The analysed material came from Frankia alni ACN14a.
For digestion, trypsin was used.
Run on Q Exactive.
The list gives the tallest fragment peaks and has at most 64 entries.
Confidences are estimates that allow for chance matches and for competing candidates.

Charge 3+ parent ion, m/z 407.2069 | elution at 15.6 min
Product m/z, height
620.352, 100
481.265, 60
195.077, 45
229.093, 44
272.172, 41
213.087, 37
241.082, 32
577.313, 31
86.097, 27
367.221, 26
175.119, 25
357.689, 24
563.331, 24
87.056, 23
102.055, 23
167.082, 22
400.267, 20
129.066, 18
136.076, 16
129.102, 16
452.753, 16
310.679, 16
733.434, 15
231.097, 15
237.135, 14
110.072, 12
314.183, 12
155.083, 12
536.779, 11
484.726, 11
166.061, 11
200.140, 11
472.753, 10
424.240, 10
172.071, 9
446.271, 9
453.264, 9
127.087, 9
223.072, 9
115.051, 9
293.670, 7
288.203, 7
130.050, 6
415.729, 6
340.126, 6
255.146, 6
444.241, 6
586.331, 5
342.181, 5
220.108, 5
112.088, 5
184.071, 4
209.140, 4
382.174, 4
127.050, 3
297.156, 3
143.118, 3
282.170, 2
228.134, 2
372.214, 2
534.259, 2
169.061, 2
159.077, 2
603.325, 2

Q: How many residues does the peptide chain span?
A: Length: 11 residues.

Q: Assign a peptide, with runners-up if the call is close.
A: EEGGNLGYKPR
ID confidence: 99%
Runners-up: none found

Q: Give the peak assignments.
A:
* 175.119 = y1+
* 272.172 = y2+
* 400.267 = y3+
* 563.331 = y4+
* 282.170 = y4++
* 620.352 = y5+
* 310.679 = y5++
* 733.434 = y6+
* 367.221 = y6++
* 424.240 = y7++
* 452.753 = y8++
* 481.265 = y9++
* 255.146 = y2-NH3+
* 603.325 = y5-NH3+
* 415.729 = y7-NH3++
* 444.241 = y8-NH3++
* 472.753 = y9-NH3++
* 536.779 = y10-H2O++
* 241.082 = b2-H2O+
* 102.055 = a1+
* 231.097 = a2+
* 115.051 = internal-GG
* 172.071 = internal-GN
* 200.140 = internal-NL-CO
* 228.134 = internal-NL
* 229.093 = internal-GGN
* 86.097 = imm(L/I)
* 87.056 = imm(N)
* 112.088 = imm(R-NH3)
* 136.076 = imm(Y)

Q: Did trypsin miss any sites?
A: The peptide contains none.

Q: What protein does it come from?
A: Glutamine synthetase (glnA, Q0RFE4), residues 167 to 177.